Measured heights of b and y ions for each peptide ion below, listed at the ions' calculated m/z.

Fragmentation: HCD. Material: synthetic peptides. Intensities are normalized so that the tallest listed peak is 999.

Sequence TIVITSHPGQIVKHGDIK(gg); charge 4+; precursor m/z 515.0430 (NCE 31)
131.081   10 (y1++)
215.139   879 (b2)
261.156   320 (y1)
314.207   180 (b3)
374.240   100 (y2)
435.914   20 (y11+++)
481.600   20 (y12+++)
489.267   40 (y3)
510.611   30 (y13+++)
544.294   250 (y14+++)
546.288   40 (y4)
576.330   40 (y9++)
581.988   250 (y15+++)
604.841   50 (y10++)
615.011   270 (y16+++)
653.367   360 (y11++)
683.347   100 (y5)
721.897   130 (y12++)
765.413   160 (y13++)
811.442   80 (y6)
815.937   999 (y14++)
842.462   30 (b16++)
872.479   220 (y15++)
910.510   30 (y7)
1208.675   30 (y10)
1305.727   70 (y11)

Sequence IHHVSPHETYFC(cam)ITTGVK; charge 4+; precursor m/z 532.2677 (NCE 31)
147.113   130 (y1)
244.142   20 (b4++)
246.181   50 (y2)
251.150   410 (b2)
253.153   30 (y5++)
303.203   180 (y3)
346.842   10 (b9+++)
388.209   120 (b3)
389.710   30 (y7++)
404.250   300 (y4)
404.714   60 (b7++)
469.236   140 (b8++)
487.278   90 (b4)
505.298   999 (y5)
519.759   470 (b9++)
574.310   50 (b5)
580.287   20 (y15+++)
601.291   450 (b10++)
618.382   509 (y6)
674.825   260 (b11++)
754.841   90 (b12++)
778.413   170 (y7)
808.421   30 (b7)
925.481   20 (y8)
937.464   20 (b8)

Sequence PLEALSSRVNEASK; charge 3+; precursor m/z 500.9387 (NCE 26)
147.113   33 (y1)
211.144   180 (b2)
234.145   49 (y2)
305.182   33 (y3)
340.187   65 (b3)
411.224   33 (b4)
489.254   49 (y9++)
545.796   82 (y10++)
581.315   246 (y11++)
598.817   33 (b11++)
634.336   16 (b12++)
645.836   999 (y12++)
702.378   540 (y13++)

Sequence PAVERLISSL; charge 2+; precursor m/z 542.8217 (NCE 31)
132.102   200 (y1)
169.097   500 (b2)
219.134   310 (y2)
268.166   60 (b3)
277.158   40 (b5++)
306.166   60 (y3)
333.700   180 (b6++)
390.242   130 (b7++)
397.208   30 (b4)
433.758   210 (b8++)
477.274   60 (b9++)
553.309   80 (b5)
666.393   200 (b6)
688.435   90 (y6)
779.477   380 (b7)
817.478   380 (y7)
866.509   260 (b8)
916.546   999 (y8)
953.541   160 (b9)
987.583   939 (y9)

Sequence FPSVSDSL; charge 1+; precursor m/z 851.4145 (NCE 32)
219.134   170 (y2)
245.128   719 (b2)
332.160   999 (b3)
421.193   80 (y4)
431.229   260 (b4)
518.261   190 (b5)
520.261   110 (y5)
633.288   420 (b6)
704.346   509 (y7)
720.320   100 (b7)

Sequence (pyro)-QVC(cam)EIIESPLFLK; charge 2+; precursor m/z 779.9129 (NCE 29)
147.113   80 (y1)
211.108   20 (b2)
260.197   110 (y2)
371.138   549 (b3)
407.265   120 (y3)
500.181   999 (b4)
520.349   10 (y4)
613.265   440 (b5)
617.402   260 (y5)
674.863   30 (y11++)
704.434   410 (y6)
726.349   120 (b6)
833.477   609 (y7)
855.392   30 (b7)
942.424   20 (b8)
946.561   909 (y8)
1059.645   250 (y9)
1188.688   90 (y10)

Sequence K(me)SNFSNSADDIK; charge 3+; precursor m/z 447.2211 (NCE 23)
147.113   150 (y1)
230.150   10 (b2)
260.197   559 (y2)
281.148   70 (y5++)
289.650   100 (b5++)
324.664   60 (y6++)
344.193   609 (b3)
375.224   90 (y3)
381.685   90 (y7++)
390.188   180 (b7++)
490.251   669 (y4)
491.261   999 (b4)
561.288   619 (y5)
578.293   320 (b5)
648.320   619 (y6)
692.336   340 (b6)
762.363   500 (y7)
779.368   100 (b7)
849.395   20 (y8)

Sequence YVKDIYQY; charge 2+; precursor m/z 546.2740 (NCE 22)
182.081   999 (y1)
263.139   441 (b2)
310.140   323 (y2)
391.234   29 (b3)
391.708   88 (b6++)
455.737   764 (b7++)
473.203   132 (y3)
506.261   73 (b4)
619.345   441 (b5)
782.408   881 (b6)
829.409   823 (y6)
910.467   896 (b7)
928.477   103 (y7)